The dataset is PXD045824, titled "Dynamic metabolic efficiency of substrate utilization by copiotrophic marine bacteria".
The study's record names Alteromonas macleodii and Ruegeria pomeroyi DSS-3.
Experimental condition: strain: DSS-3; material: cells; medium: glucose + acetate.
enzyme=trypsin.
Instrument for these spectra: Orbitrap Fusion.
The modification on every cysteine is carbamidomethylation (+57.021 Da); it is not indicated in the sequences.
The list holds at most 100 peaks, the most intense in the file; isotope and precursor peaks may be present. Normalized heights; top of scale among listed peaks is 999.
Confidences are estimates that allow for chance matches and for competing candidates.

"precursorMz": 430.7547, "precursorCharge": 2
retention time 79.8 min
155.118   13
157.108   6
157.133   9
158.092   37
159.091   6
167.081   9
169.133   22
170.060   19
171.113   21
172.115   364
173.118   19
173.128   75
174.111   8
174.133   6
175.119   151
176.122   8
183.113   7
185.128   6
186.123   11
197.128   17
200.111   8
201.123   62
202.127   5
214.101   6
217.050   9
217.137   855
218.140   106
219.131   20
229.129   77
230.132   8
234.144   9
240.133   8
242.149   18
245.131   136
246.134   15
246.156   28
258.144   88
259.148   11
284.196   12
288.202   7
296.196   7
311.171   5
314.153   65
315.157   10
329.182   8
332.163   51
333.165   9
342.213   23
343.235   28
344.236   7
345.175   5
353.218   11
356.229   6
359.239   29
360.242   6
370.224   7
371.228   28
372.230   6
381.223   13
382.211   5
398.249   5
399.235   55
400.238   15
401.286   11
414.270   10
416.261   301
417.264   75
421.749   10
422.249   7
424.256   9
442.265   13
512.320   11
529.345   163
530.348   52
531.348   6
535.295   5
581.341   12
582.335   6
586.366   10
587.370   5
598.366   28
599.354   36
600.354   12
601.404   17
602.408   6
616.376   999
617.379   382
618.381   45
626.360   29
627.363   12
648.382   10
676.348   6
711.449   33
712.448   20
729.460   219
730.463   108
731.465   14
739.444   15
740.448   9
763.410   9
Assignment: MLSLGLAR
Confidence: 99%
Elemental formula: C37H69N11O10S | Calculated monoisotopic mass: 859.4950 Da | Precursor mass error: -0.1 ppm | Matched intensity: 85% | Bonds covered: 7 of 7 | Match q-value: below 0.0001 | Organism: Ruegeria pomeroyi | Observed mass: 859.495 Da
Interpreted peaks: [(175.119, "y1"), (246.156, "y2"), (359.239, "y3"), (416.261, "y4"), (529.345, "y5"), (616.376, "y6"), (729.460, "y7"), (245.131, "b2"), (332.163, "b3"), (157.108, "y1-18"), (158.092, "y1-17"), (229.129, "y2-17"), (342.213, "y3-17"), (398.249, "y4-18"), (399.235, "y4-17"), (512.320, "y5-17"), (598.366, "y6-18"), (599.354, "y6-17"), (711.449, "y7-18"), (356.229, "y7-18^2"), (314.153, "b3-18"), (217.137, "a2"), (421.749, "parent-18^2"), (157.133, "int. LA-28"), (171.113, "int. LG"), (173.128, "int. LS-28"), (183.113, "int. LS-18"), (185.128, "int. LA"), (201.123, "int. LS"), (240.133, "int. SLG-18"), (242.149, "int. GLA"), (258.144, "int. SLG"), (284.196, "int. LGL"), (371.228, "int. LSLG"), (174.133, "int. LS-28+i"), (176.122, "y1+i"), (202.127, "int. LS+i"), (218.140, "a2+i"), (230.132, "y2-17+i"), (246.134, "b2+i"), (259.148, "int. SLG+i"), (315.157, "b3-18+i"), (333.165, "b3+i"), (360.242, "y3+i"), (372.230, "int. LSLG+i"), (400.238, "y4-17+i"), (417.264, "y4+i"), (422.249, "parent-18^2+i"), (530.348, "y5+i"), (531.348, "y5+2i"), (600.354, "y6-17+i"), (617.379, "y6+i"), (618.381, "y6+2i"), (712.448, "y7-18+i"), (730.463, "y7+i"), (731.465, "y7+2i")]